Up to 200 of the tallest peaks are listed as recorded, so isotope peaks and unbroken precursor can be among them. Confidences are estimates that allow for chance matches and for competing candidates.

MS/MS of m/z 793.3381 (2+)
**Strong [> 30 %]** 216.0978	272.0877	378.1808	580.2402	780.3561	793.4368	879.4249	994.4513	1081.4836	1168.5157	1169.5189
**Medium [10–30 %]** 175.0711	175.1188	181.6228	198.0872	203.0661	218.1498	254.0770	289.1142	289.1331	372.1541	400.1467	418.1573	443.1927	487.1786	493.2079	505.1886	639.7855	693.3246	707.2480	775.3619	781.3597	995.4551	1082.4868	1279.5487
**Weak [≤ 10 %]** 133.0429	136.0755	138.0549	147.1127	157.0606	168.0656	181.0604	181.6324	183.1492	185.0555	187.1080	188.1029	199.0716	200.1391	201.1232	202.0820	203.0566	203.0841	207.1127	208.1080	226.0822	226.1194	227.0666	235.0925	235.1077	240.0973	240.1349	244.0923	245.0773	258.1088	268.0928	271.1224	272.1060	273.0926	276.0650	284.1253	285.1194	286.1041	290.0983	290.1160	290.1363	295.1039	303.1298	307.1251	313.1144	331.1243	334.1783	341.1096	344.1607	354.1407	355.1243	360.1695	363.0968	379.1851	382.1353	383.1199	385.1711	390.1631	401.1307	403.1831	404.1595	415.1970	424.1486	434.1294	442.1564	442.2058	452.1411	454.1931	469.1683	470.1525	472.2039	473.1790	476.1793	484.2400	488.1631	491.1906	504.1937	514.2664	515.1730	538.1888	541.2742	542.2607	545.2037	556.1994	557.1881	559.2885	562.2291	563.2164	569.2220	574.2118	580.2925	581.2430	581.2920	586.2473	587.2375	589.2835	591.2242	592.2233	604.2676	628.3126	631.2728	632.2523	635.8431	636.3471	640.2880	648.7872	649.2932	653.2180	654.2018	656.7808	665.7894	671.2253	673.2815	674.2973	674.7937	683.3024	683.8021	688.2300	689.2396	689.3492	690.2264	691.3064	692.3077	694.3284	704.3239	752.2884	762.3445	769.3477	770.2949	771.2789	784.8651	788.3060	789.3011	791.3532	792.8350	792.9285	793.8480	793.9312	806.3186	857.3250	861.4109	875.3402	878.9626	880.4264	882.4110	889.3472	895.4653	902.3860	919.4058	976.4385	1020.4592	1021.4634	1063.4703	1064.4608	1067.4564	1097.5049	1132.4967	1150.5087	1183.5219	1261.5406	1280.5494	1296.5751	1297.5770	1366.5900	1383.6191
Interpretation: DSSQSSDVSLSDC(+57.02)KA
Confidence in the match: 99%
Mods: carbamidomethylation on C13 | Chemical formula: C60H100N18O30S | Theoretical neutral mass: 1584.6573 Da | Intensity explained: 65% | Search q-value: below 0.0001 | Neutral mass: 1584.662 Da
Peak labels: 1168.52 y11; 780.36 y7; 580.24 y5; 1081.48 y10; 378.18 y3; 1169.52 y11 13C; 216.10 SQ internal; 879.42 y8; 994.45 y9; 272.09 b3-H2O; 493.21 y4; 203.07 b2; 693.32 y6; 400.15 b4-H2O; 781.36 y7 13C; 1082.49 y10 13C; 218.15 y2; 289.13 C(+57.02)K internal; 175.07 a2; 505.19 b5; 418.16 b4; 487.18 b5-H2O; 707.25 b7; 639.79 y12-H2O²⁺; 198.09 SQ-H2O internal; 1279.55 y12-NH3; 995.46 y9 13C; 363.10 SDC(+57.02) internal; 581.24 y5 13C; 185.06 b2-H2O; 303.13 SSQ internal; 806.32 b8; 1150.51 y11-H2O; 683.30 y13-H2O²⁺; 290.10 b3; 1296.58 y12; 788.31 b8-H2O; 683.80 y13-H2O²⁺ 13C; 880.43 y8 13C; 762.34 y7-H2O; 1063.47 y10-H2O; 694.33 y6 13C; 401.13 b4-NH3; 285.12 SSQ-H2O internal; 640.29 y12-H2O²⁺ 13C; 488.16 b5-NH3; 574.21 b6-H2O; 689.24 b7-H2O; 404.16 DC(+57.02)K internal; 563.22 y5-NH3; 1297.58 y12 13C; 390.16 a4; 201.12 y2-NH3; 1280.55 y12-NH3 13C; 491.19 SDC(+57.02)K internal; 379.19 y3 13C; 133.04 immonium C(cam); 276.07 DC(+57.02) internal; 188.10 SQ-CO internal; 861.41 y8-H2O; 1064.46 y10-NH3; 562.23 y5-H2O; 976.44 y9-H2O; 690.23 b7-NH3; 1366.59 y13-NH3; 875.34 b9-H2O; 648.79 y12²⁺; 403.18 SLSD internal; 360.17 y3-H2O; 273.09 b3-H2O 13C; 290.14 C(+57.02)K internal 13C; 649.29 y12²⁺ 13C; 187.11 VS internal; 200.14 y2-H2O; 476.18 y4-NH3

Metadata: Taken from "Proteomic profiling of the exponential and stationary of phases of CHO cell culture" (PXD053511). Organism of origin: Cricetulus griseus. Experimental condition: strain: CHO-K1GS (non-antibody producing); material: cell pellet; medium: CD FortiCHO with 4 mM L-glutamine; treatment: cycloheximide before harvest; dose: 100 µg/ml for 5 min; time: 96 h (exponential phase). Protein cleavage by trypsin. The mass spectrometer used was Orbitrap Eclipse, with HCD as the fragmentation method.